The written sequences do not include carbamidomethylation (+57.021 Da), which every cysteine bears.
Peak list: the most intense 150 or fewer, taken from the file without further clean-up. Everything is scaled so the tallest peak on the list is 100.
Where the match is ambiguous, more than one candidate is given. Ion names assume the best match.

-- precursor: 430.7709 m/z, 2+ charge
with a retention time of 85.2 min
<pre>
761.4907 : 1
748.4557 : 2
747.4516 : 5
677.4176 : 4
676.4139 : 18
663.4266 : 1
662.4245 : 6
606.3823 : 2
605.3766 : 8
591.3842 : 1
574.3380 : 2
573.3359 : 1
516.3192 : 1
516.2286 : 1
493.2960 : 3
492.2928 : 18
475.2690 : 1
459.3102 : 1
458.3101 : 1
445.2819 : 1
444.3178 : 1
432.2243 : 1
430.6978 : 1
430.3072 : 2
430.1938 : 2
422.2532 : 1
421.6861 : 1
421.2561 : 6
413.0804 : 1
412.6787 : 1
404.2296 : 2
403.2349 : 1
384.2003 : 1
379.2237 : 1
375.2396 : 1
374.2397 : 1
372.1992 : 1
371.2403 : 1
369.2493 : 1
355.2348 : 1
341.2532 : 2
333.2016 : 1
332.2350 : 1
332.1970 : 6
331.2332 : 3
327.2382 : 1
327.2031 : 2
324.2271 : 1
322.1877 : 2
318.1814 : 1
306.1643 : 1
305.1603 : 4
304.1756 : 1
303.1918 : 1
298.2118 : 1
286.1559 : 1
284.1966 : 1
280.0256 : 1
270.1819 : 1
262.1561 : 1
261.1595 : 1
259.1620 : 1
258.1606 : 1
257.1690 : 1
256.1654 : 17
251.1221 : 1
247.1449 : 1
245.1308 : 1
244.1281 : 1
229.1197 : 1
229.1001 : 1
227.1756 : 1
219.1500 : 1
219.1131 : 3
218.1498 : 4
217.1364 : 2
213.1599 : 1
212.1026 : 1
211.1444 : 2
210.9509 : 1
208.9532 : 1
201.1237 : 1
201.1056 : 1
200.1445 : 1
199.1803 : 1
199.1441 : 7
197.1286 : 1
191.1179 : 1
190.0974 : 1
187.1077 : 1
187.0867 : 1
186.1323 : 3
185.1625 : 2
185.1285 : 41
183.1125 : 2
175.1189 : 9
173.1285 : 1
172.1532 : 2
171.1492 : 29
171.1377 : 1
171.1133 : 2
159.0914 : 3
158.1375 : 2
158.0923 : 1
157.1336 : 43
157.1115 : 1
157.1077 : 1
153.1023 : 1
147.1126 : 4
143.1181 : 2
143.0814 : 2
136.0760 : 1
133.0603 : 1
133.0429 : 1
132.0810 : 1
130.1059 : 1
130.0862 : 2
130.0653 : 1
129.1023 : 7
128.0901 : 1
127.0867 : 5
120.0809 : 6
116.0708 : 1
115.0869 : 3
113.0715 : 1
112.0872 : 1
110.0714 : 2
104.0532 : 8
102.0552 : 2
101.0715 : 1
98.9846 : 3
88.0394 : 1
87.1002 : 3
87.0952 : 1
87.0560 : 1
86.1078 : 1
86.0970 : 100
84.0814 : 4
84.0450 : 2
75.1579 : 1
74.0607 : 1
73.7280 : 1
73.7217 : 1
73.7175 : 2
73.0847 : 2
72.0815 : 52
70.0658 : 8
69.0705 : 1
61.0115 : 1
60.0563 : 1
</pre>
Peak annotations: 86.0970 imm L/I | 72.0815 imm V | 157.1336 a2 | 185.1285 b2 | 492.2928 y4 | 676.4139 y6 | 256.1654 b3 | 175.1189 y1 | 605.3766 y5 | 120.0809 imm F | 421.2561 y3 | 747.4516 y7 | 677.4176 y6 M+1 | 305.1603 y2-NH3 | 115.0869 int. AA-CO | 493.2960 y4 M+1 | 186.1323 b2 M+1 | 322.1877 y2 | 158.1375 a2 M+1 | 143.1181 int. AV-CO | 171.1133 int. AV | 143.0814 int. AA | 404.2296 y3-NH3 | 341.2532 a4 | 73.0847 imm V M+1 | 606.3823 y5 M+1 | 748.4557 y7 M+1 | 327.2031 int. AALA | 257.1690 b3 M+1 | 219.1500 int. VF-CO | 158.0923 y1-NH3 | 112.0872 imm R-NH3 | 355.2348 int. ALAV | 369.2493 b4 | 304.1756 y2-H2O | 303.1918 y5(2+) | 247.1449 int. VF | 157.1077 y1-H2O | 318.1814 int. AVF | 284.1966 int. LAV | 306.1643 y2-NH3 M+1 | 475.2690 y4-NH3 | 422.2532 prec-NH3(2+)
Candidate: LAALAVFR
Confidence: firm, 99%
Other candidates: none in contention
Modified residues: none; Formula: C41H69N11O9; Error: -0.8 ppm; Intensity explained: 67%; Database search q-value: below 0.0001; From protein: Lambda-crystallin homolog (NEMVEDRAFT_v1g168735, A7SBT1); Position in protein: 308-315; Order taken from the database: none

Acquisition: Source organism: Nematostella vectensis. The enzyme used for digestion was trypsin. The spectra come from Q Exactive, and fragmentation was by HCD.